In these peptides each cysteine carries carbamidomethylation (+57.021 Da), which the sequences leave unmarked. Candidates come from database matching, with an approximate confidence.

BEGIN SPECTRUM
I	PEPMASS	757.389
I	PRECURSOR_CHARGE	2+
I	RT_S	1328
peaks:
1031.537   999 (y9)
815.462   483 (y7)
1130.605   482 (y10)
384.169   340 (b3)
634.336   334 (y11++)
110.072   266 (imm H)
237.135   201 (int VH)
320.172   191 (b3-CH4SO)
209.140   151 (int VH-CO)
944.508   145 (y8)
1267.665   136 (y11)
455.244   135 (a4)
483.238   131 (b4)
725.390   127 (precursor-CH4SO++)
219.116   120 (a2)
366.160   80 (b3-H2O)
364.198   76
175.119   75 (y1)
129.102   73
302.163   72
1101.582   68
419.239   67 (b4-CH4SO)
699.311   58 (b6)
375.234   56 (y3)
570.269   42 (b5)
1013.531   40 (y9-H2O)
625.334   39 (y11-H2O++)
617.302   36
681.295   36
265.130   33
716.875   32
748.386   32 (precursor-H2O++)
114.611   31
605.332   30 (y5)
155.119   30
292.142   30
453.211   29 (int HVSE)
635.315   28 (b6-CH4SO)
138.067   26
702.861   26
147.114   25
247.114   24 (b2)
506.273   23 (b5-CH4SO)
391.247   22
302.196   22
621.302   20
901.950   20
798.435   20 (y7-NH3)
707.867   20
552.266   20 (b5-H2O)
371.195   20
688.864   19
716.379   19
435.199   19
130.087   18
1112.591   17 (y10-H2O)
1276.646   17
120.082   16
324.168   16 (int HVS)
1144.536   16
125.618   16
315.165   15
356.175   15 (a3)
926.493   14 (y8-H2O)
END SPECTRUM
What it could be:
- M[Oxidation]VHVSEPLTETVR [99%]
Mods: oxidation on M1
Theoretical neutral mass: 1512.7606 Da
Matched intensity: 85%
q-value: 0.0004
Measured neutral mass: 1512.763 Da
Residues whose order the peaks leave open: M1-V2, P7-L8, T9-E10, T11-V12

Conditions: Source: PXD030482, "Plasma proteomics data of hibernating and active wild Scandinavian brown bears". Derived from Ursus arctos arctos. Sample conditions: material: blood plasma (EDTA); extract: 50K MWCO filter permeate. The protease here was trypsin. Note that the data were acquired on Q Exactive HF with HCD fragmentation.